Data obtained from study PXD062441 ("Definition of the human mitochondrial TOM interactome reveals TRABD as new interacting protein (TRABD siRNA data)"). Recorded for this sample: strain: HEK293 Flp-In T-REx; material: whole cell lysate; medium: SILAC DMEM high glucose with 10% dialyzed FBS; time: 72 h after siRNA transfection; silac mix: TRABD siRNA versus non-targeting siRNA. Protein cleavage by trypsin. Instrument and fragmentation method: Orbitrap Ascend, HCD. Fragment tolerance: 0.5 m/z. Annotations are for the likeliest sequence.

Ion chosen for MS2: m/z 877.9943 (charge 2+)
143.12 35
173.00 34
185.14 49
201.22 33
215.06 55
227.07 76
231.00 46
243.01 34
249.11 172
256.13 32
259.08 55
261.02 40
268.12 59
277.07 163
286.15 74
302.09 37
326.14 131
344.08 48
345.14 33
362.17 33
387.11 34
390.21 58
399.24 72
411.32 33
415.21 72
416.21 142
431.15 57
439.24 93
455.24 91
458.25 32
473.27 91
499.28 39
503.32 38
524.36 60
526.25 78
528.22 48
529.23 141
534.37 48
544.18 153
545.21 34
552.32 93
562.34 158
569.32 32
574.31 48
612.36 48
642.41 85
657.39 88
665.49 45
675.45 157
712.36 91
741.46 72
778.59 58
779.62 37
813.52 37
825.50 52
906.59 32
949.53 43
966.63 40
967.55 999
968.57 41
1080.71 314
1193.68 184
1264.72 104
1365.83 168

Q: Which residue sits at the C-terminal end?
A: Lysine (K)

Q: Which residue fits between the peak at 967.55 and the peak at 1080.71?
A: Between the peaks lies a gap of 113.16, matching leucine or isoleucine (L/I), for which the residue mass is 113.08.

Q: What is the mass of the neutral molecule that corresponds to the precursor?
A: In daltons, 1753.974, from (m/z − 1.00728) × 2.

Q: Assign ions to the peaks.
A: 249.11 a2 | 256.13 y2 | 259.08 b2-H2O | 277.07 b2 | 362.17 a3 | 390.21 b3 | 399.24 y3-NH3 | 416.21 y3 | 473.27 b4-H2O | 529.23 y4 | 534.37 a5 | 544.18 b5-H2O | 545.21 b5-H2O isotope | 562.34 b5 | 642.41 y5 | 657.39 b6-H2O | 675.45 b6 | 741.46 y6 | 813.52 y14^2+ | 949.53 y8-H2O | 967.55 y8 | 968.57 y8 isotope | 1080.71 y9 | 1193.68 y10 | 1264.72 y11 | 1365.83 y12

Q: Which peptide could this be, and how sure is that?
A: EFITALIPEVILC(cam)TK(+8)
Conf.: high, 99%
Lower-ranked matches: nothing close

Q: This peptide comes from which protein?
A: RRP12-like protein (RRP12, Q5JTH9), residues 853 to 867.

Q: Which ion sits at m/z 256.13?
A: The ion y2 gives the peak at m/z 256.13; it corresponds to the last 2 residues (TK), charge 1+.

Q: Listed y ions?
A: y2, y3, y4, y5, y6, y8, y9, y10, y11, y12 and y14.

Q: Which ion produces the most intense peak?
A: That peak, m/z 967.55, is y8: the last 8 residues (PEVILCTK), charge 1+.